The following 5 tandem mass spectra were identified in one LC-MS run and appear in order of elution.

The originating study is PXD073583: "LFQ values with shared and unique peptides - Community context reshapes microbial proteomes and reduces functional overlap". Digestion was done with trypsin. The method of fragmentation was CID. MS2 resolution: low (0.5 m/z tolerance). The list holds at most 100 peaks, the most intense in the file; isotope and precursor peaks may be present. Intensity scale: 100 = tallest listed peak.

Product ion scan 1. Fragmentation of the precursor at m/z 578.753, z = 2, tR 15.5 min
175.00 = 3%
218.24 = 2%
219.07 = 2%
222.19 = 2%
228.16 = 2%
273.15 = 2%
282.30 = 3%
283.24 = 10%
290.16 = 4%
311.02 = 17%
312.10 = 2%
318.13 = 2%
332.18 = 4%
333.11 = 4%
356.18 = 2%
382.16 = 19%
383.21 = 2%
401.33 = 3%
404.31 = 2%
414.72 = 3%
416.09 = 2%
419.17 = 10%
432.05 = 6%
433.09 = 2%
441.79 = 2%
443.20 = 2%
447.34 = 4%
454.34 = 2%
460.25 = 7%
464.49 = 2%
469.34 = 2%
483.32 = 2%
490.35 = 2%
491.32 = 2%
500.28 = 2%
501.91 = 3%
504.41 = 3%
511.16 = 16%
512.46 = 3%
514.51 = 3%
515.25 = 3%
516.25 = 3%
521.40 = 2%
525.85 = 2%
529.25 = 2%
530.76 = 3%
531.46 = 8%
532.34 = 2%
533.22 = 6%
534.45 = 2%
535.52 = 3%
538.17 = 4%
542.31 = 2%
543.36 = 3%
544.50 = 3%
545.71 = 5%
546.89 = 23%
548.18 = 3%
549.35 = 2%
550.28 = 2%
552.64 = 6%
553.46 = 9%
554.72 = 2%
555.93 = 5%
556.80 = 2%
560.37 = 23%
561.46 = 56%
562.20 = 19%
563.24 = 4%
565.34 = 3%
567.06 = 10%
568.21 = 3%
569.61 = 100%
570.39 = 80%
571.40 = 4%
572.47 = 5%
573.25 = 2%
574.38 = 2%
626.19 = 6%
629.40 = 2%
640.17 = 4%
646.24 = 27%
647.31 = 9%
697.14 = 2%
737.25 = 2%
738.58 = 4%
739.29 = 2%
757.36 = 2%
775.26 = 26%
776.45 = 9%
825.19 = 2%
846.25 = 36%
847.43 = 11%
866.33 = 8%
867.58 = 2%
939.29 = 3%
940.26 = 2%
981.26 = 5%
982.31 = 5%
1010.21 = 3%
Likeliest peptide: M[+15.9949]YAEN[+0.9840]AQNAK
Assignment confidence: 98%
Alternative assignments: none close
Modifications: oxidation on M1 and deamidation on N5 | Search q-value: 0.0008 | Measured neutral mass: 1155.491 Da | Order taken from the database: M1-Y2, A9-K10
Peak identities: 311.02 (b2); 332.18 (y3); 382.16 (b3); 383.21 (b3+i); 460.25 (y4); 511.16 (b4); 531.46 (y5); 532.34 (y5+i); 569.61 (parent-18^2); 626.19 (b5); 646.24 (y6); 647.31 (y6+i); 697.14 (b6); 775.26 (y7); 776.45 (y7+i); 825.19 (b7); 846.25 (y8); 847.43 (y8+i); 939.29 (b8); 940.26 (b8+i)

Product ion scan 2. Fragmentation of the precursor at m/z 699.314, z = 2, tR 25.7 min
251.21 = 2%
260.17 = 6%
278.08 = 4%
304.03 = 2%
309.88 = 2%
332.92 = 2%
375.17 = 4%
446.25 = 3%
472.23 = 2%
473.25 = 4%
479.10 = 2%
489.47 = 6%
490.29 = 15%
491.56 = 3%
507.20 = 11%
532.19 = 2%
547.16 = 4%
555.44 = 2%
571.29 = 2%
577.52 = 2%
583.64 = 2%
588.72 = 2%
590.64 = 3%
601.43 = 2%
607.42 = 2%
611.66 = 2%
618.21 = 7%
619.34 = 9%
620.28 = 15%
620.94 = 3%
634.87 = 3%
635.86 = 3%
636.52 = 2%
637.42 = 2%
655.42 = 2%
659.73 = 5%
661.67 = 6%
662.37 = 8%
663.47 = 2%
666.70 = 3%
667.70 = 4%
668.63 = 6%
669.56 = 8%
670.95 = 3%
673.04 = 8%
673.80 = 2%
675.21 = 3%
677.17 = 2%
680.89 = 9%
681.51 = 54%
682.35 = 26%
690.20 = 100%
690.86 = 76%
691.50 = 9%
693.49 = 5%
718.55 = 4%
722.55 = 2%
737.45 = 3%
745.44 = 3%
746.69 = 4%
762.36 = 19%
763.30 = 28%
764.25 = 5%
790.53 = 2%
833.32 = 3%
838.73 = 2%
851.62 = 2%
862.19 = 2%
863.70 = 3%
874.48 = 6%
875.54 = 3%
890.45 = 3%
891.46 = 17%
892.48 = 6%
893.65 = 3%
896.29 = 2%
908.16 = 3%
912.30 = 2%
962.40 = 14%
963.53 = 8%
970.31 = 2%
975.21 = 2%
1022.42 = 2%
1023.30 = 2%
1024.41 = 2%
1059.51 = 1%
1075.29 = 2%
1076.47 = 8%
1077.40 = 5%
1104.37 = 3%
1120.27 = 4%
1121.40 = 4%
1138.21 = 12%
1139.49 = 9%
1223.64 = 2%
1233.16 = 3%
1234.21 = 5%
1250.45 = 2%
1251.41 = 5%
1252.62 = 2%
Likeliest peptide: GTYNAQTN[+0.9840]GDDLK
Assignment confidence: 90%
Alternative assignments: GTYNAQ[+0.9840]TNGDDLK (5%)
Too few site-determining ions to place the modification firmly.
Modifications: deamidation on N8 | Measured neutral mass: 1396.613 Da | Order taken from the database: G1-T2
Peak identities (best match): 260.17 (y2); 304.03 (b3-18); 375.17 (y3); 490.29 (y4); 507.20 (b5); 547.16 (y5); 618.21 (b6-17); 620.28 (y11^2); 662.37 (y6); 663.47 (y6+i); 690.20 (parent-18^2); 763.30 (y7); 764.25 (y7+i); 833.32 (b8-18); 890.45 (b9-18); 891.46 (y8); 892.48 (y8+i); 962.40 (y9); 963.53 (y9+i); 1076.47 (y10); 1077.40 (y10+i); 1251.41 (b12)

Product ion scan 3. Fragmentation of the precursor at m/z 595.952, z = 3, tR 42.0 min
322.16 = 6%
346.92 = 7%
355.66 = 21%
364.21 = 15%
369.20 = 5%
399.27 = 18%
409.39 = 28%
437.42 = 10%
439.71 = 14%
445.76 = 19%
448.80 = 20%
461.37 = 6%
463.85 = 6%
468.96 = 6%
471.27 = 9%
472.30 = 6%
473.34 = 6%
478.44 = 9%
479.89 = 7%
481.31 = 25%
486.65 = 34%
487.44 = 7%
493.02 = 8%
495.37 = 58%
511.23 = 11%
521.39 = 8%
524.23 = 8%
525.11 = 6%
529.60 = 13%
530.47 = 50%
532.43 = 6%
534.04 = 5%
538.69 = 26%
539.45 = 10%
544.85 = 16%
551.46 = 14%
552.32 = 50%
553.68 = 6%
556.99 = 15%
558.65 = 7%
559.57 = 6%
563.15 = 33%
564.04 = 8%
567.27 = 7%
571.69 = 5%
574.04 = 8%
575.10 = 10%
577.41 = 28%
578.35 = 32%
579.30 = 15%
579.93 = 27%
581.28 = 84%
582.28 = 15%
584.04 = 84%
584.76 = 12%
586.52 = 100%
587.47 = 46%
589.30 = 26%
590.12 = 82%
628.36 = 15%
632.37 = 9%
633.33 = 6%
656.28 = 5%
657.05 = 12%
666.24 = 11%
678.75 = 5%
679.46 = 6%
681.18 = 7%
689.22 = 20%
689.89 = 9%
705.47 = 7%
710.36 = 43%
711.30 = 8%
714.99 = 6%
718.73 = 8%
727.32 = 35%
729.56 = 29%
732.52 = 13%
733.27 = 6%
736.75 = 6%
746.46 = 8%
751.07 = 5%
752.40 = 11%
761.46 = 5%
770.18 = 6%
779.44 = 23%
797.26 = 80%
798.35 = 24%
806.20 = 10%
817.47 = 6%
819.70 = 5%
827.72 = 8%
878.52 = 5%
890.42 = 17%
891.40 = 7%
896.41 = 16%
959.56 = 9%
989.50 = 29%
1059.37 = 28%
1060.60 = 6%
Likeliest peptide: DKNGNVVYVSEN[+0.9840]GSFR
Assignment confidence: 95%
Alternative assignments: none close
Modifications: deamidation on N12 | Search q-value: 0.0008 | Measured neutral mass: 1784.834 Da | Order taken from the database: D1-N3, G4-V6, N12-G13, F15-R16
Peak identities: 322.16 (y2); 364.21 (b7^2); 409.39 (y3); 445.76 (b8^2); 448.80 (y8^2); 495.37 (b9^2); 511.23 (b5-18); 530.47 (y9^2); 538.69 (b10^2); 579.93 (y10^2); 581.28 (y5); 582.28 (y5+i); 590.12 (parent-18^3); 628.36 (b6); 689.22 (b13^2); 710.36 (y6); 711.30 (y6+i); 714.99 (y13^2); 727.32 (b7); 797.26 (y7); 798.35 (y7+i); 890.42 (b8); 891.40 (b8+i); 896.41 (y8); 989.50 (b9); 1059.37 (y9)

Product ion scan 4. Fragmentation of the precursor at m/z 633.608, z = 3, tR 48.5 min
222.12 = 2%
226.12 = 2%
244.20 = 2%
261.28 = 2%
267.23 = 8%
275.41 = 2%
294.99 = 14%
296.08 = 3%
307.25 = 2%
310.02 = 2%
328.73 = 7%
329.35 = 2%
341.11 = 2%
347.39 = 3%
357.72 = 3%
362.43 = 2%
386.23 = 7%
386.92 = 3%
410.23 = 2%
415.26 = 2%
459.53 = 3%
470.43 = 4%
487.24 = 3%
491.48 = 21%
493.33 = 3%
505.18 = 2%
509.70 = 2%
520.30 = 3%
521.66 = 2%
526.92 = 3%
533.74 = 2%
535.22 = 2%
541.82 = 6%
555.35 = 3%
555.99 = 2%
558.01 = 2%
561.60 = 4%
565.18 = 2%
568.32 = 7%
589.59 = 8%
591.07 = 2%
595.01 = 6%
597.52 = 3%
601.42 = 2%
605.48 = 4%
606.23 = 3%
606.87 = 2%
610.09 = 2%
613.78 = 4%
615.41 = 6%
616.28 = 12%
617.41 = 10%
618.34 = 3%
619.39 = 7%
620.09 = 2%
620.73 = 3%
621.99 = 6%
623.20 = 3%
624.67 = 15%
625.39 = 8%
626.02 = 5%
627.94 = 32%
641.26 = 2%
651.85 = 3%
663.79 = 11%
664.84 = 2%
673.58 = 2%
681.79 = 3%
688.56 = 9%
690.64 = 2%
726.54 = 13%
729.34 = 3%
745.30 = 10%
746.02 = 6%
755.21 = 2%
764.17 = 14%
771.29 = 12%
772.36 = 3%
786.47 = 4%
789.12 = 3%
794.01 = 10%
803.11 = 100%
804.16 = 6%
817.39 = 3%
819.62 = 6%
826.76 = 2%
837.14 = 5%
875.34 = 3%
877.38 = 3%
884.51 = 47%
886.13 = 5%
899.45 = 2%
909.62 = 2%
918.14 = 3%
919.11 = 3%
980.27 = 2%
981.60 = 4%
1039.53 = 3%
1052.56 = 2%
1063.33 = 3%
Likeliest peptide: MYDYDETPIN[+0.9840]DGHSLK
Assignment confidence: 95%
Alternative assignments: none close
Modifications: deamidation on N10 | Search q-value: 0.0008 | Measured neutral mass: 1897.802 Da | Order taken from the database: M1-Y2, D5-E6, P8-I9, N10-K16
Peak identities: 294.99 (b2); 410.23 (b3); 491.48 (y9^2); 627.94 (parent-18^3); 663.79 (y12^2); 745.30 (y13^2); 771.29 (y7); 772.36 (y7+i); 794.01 (y14-18^2); 803.11 (y14^2); 817.39 (b6); 884.51 (y8 or y15^2); 981.60 (y9)

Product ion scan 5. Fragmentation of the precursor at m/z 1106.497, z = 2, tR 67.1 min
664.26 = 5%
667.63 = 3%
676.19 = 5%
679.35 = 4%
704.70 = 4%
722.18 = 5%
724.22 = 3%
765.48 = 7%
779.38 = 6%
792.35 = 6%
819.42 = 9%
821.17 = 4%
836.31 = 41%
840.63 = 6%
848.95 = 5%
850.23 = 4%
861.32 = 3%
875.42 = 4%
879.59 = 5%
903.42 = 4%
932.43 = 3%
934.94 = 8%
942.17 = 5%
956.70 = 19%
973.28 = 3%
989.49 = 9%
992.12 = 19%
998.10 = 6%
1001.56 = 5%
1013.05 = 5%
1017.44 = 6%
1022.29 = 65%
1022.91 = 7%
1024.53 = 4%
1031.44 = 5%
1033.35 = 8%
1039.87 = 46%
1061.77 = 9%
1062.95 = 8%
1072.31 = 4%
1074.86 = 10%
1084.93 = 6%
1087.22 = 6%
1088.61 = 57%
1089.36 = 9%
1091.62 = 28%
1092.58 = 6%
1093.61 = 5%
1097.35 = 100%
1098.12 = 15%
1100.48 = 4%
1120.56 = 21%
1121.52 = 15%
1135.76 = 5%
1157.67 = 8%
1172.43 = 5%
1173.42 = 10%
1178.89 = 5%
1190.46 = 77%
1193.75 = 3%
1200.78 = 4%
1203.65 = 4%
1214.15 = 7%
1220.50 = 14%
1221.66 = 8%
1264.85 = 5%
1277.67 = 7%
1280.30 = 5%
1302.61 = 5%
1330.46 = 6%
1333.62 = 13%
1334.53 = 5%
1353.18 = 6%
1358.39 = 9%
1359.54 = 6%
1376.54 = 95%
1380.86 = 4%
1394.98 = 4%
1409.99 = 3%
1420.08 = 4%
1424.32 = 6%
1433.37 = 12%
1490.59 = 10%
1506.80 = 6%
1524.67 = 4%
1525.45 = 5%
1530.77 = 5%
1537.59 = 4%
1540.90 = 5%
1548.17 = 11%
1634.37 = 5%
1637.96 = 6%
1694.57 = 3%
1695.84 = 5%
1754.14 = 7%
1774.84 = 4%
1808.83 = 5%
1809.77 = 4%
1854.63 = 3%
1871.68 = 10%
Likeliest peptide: QLVADM[+15.9949]FNGVVSVNNDSSNAD
Assignment confidence: 90%
Alternative assignments: none close
Modifications: oxidation on M6 | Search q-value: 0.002 | Measured neutral mass: 2210.979 Da | Order taken from the database: Q1-V3, A4-F7, N8-G9, S12-V13, N15-D21
Peak identities: 722.18 (y7); 821.17 (b7); 836.31 (y8); 992.12 (b9); 1022.29 (y10); 1091.62 (b10); 1092.58 (b10+i); 1097.35 (parent-18^2); 1172.43 (b11-18); 1173.42 (b11-17); 1190.46 (b11); 1220.50 (y12); 1221.66 (y12+i); 1358.39 (b13-18); 1376.54 (b13); 1490.59 (b14); 1854.63 (y18-17); 1871.68 (y18)